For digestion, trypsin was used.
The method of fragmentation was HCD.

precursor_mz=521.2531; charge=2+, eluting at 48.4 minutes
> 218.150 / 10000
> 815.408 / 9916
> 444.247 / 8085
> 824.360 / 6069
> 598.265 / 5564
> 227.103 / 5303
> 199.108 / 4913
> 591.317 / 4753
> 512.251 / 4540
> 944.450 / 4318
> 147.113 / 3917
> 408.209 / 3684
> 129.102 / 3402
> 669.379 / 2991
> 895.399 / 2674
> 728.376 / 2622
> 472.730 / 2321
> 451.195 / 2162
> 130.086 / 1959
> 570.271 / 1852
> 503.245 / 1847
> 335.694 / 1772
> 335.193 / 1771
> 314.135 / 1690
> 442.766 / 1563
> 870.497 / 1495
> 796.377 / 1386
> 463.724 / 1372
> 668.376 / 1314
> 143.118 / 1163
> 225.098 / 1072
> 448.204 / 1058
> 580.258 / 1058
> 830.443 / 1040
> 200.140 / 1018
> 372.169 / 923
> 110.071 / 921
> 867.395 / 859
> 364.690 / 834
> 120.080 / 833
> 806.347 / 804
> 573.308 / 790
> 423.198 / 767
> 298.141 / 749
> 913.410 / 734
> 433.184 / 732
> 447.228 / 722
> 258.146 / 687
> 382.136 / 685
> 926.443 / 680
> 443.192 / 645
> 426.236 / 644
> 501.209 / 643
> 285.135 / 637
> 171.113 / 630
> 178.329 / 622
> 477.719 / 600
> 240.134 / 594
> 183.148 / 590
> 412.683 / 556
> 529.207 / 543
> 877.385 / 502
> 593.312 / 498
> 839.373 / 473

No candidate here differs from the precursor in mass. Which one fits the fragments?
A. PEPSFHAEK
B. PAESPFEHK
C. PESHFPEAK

C - PESHFPEAK. Matched b and y ions by option: 8 for A, 6 for B and 18 for C.

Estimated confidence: 0.99
Interpreted peaks:
110.071	imm. H
120.080	imm. F
129.102	y1-18
130.086	y1-17
147.113	y1
199.108	a2
200.140	y2-18
218.150	y2
225.098	SH internal
227.103	b2
285.135	HF internal
298.141	PEA internal
314.135	b3
364.690	y6(2+)
372.169	SHF internal
408.209	y7(2+)
412.683	b7(2+)
423.198	a4
426.236	y4-18
433.184	b4-18
444.247	y4
448.204	b8(2+)
451.195	b4
463.724	y8-18(2+)
472.730	y8(2+)
501.209	ESHF internal
512.251	parent-18(2+)
570.271	a5
573.308	y5-18
580.258	b5-18
591.317	y5
598.265	b5
728.376	y6
806.347	b7-18
815.408	y7
824.360	b7
877.385	b8-18
895.399	b8
926.443	y8-18
944.450	y8